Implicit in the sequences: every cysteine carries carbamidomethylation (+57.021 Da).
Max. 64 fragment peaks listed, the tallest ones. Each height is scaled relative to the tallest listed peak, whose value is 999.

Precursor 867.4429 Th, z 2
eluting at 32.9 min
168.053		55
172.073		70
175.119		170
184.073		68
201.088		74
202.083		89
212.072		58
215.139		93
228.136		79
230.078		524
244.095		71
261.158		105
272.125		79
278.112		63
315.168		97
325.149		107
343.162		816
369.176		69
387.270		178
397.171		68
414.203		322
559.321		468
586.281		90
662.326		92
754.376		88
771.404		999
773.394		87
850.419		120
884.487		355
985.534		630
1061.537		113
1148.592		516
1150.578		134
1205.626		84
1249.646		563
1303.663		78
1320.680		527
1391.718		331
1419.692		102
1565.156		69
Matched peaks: y1+ = 175.119, a2+ = 202.083, internal TL = 215.139, b2+ = 230.078, internal GDV = 272.125, a3+ = 315.168, b3-H2O+ = 325.149, b3+ = 343.162, y3+ = 387.270, b4-NH3+ = 397.171, b4+ = 414.203, y5+ = 559.321, b6+ = 586.281, y7-NH3+ = 754.376, y7+ = 771.404, y8+ = 884.487, y9+ = 985.534, y10+ = 1148.592, y11+ = 1249.646, y12-NH3+ = 1303.663, y12+ = 1320.680, y13+ = 1391.718
ID: NDLAATYTLPDGDVLR
Chance of being right: 0.99
Other candidates: n/a
Modifications: none
Error: +4.7 ppm
Backbone bonds with an ion: 11 of 15
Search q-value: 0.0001

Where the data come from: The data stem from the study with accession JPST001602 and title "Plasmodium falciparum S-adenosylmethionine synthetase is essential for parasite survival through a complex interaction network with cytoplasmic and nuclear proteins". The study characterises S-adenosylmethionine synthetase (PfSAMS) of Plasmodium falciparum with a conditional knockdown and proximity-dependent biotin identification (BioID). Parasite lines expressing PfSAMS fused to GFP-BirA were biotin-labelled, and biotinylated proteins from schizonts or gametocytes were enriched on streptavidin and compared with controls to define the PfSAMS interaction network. Experimental condition: organism: Plasmodium falciparum; strain: NF54; extract: streptavidin pull-down of biotinylated proteins; method: nanoLC-MS/MS Orbitrap Exploris 480 DDA positive mode. Digestion enzyme: trypsin. Peptides were fragmented with HCD.